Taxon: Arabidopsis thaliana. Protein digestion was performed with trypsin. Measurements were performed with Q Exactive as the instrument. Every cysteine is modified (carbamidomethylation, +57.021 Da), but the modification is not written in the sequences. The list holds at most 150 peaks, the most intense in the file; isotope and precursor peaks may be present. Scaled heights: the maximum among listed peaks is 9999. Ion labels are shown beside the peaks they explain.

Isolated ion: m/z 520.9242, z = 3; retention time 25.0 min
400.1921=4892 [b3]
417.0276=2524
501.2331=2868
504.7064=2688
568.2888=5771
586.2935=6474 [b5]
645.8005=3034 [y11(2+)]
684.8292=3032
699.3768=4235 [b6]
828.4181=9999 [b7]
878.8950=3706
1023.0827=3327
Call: RNEVSLEVENKED
Probability: 90%
Lower-ranked matches: -
Mods: none; Formula: C63H105N19O27; Theoretical neutral mass: 1559.7427 Da; Share of listed intensity explained: 54%; Cleavages seen: 5 of 12; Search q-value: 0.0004; Precursor neutral mass: 1559.751 Da